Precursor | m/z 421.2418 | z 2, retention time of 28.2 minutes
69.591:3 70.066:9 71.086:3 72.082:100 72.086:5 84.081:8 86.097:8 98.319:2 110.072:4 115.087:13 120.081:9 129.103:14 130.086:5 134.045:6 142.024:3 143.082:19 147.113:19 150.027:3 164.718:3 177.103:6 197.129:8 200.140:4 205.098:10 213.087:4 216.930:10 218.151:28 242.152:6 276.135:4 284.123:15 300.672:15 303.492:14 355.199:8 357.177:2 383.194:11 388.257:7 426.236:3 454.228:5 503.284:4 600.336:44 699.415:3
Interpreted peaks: Imm-P 70.066, Imm-V 72.082, Imm-K-NH3 84.081, a2+ 115.087, y1-H2O+ 129.103, y1-NH3+ 130.086, b2+ 143.082, y1+ 147.113, internal VP 197.129, y2-H2O+ 200.140, internal PD 213.087, y2+ 218.151, b3+ 242.152, internal PDA 284.123, y6++ 300.672, internal DAVA 357.177, internal AVPD 383.194, y4+ 388.257, a5+ 426.236, b5+ 454.228, y5+ 503.284, y6+ 600.336
Interpretation: AAVPDAVAK
Certainty: 99%
Other candidates: n/a
PTMs: none
Molecular formula: C37H64N10O12
Calculated monoisotopic mass: 840.4705 Da
Precursor mass error: -1.7 ppm
Share of listed intensity explained: 77%
Cleavages seen: 6 of 8
Residues whose order the peaks leave open: A6-V7

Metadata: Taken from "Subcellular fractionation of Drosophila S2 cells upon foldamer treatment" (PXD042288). Sample species: Drosophila melanogaster. Experimental condition: material: cultured cells; medium: Schneider's Drosophila medium; time: 48 h. Digestion: trypsin. The spectra come from Q Exactive HF, and fragmentation was by HCD.